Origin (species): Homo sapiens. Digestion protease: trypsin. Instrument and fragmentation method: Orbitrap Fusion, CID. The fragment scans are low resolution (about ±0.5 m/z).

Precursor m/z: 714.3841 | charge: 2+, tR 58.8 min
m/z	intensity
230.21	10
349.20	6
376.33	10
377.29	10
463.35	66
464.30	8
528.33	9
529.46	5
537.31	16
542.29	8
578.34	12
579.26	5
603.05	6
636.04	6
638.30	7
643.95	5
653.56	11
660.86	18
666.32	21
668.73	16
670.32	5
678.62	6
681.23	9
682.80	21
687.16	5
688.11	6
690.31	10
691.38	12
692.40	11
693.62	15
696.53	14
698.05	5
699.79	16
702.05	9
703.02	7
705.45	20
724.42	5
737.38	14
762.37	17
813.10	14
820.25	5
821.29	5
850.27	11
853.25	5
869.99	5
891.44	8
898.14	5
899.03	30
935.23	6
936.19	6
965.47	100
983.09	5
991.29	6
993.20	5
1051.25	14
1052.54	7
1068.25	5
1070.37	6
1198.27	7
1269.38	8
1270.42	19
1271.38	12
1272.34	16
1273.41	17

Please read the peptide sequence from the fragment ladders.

The precursor ion at m/z 714.3841 carries charge 2+, so its neutral mass is 1426.754 Da.

Stepping through the y ions from the C-terminus, beginning from water plus a proton (19.018):
y1 376.33: +357.31 = K(+229.16)
y2 463.35: +87.02 = S
y3 578.34: +114.99 = D
y4 691.38: +113.04 = L/I
y5 762.37: +70.99 = A
y6 891.44: +129.07 = E
Spacing between the final y ion and MH+: 536.32 = possibly C(+57.02) + F, or C(+57.02) + M(+15.99), after taking off the terminal +229.16 (order not shown)

Starting from a proton (1.007), the b series reads from the N-terminus:
b2 537.31: +536.30 = possibly C(+57.02) + F, or C(+57.02) + M(+15.99), after taking off the terminal +229.16 (order not shown)
b3 666.32: +129.01 = E
b4 737.38: +71.06 = A
b6 965.47: +228.09 = possibly D + L/I, or E + V, or M + P, or N + N (order not shown)
b7 1052.54: +87.07 = S
Beyond the last b ion, up to the whole peptide (MH+, less water): 357.21 = K(+229.16)

Combined: [536.30]EALDSK[+229.1629]. These steps give only the mass of each gap. Mass does not tell L from I, so L stands for either.

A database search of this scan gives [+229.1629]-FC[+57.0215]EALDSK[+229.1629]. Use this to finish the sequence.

[+229.1629]-FC[+57.0215] accounts for the 536.30 gap (calc. 536.262).
Whole peptide: calculated 1426.753 Da, measured 1426.754.

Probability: 99%
Peak assignments:
349.20  a1
376.33  y1
463.35  y2
464.30  y2 M+1
537.31  b2
578.34  y3
579.26  y3 M+1
638.30  a3
666.32  b3
691.38  y4
705.45  precursor-H2O++
737.38  b4
762.37  y5
891.44  y6
965.47  b6
1052.54  b7